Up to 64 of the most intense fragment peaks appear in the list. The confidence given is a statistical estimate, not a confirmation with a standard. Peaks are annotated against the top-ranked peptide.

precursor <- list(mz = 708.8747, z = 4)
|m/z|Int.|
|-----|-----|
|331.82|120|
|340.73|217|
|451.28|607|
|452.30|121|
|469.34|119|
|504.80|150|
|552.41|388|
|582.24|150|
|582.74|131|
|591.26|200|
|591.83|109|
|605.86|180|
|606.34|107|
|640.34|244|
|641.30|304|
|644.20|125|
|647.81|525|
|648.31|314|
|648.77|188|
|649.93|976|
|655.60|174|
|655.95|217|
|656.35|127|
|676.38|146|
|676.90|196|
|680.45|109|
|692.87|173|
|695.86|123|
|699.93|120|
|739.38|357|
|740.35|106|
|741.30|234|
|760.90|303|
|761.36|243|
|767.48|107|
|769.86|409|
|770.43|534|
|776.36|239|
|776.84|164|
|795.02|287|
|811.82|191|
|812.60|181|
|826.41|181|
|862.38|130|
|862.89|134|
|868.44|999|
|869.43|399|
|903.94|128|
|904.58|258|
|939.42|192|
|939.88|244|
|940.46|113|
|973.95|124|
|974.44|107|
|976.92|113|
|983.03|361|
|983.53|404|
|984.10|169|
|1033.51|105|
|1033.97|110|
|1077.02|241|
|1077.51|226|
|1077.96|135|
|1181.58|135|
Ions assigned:
ion	m/z
y1 +K(+304.21)	451.28
y2 +T	552.41
y3 +Q	680.45
y3^2	340.73
y4 +S	767.48
y6^2 +GL	469.34
y7^2 +A	504.80
y9^2 +TT	605.86
y10^2 +A	641.30
y11^2 +A	676.90
y13^2 +GE	769.86
y14^2 +I	826.41
y17^2 +PSE	983.03
b3 +(+304.21)-DGY	640.34
b4 +V	739.38
b5 +E	868.44
b8 +PSE	1181.58
b9^2 +I	647.81
b12^2 +GEA	776.36
b13^2 +A	811.82
b14^2 +T	862.89
b17^2 +TAG	976.92
b18^2 +L	1033.97
b19^2 +S	1077.02
b15-H2O^2	903.94
b16-H2O^2	939.42
y12^2 or b11^2	741.30
y1+i	452.30
b4+i	740.35
b5+i	869.43
Best match: (+304.21)-DGYVEPSEIGEAATTAGLSQTK(+304.21), probability 99%
Mods: a TMTpro tag on the N-terminus and a TMTpro tag on K22
Monoisotopic mass: 2831.4686 Da
Error: +0.4 ppm
Share of listed intensity explained: 52%
Source protein: DUF3052 domain-containing protein (KY5_2446c, A0A291Q7R5)
Organism: Streptomyces formicae
Observed mass: 2831.470 Da
Residues whose order the peaks leave open: D1-Y3, P6-E8, G10-E11

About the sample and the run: Sample origin: Streptomyces formicae. The sample: material: whole-cell biomass; medium: SFM agar; time: 5 days growth. Protease used: trypsin. Instrument used: Orbitrap Eclipse. Fragmentation used: CID. Fragment masses are of low resolution, good to about 0.5 m/z.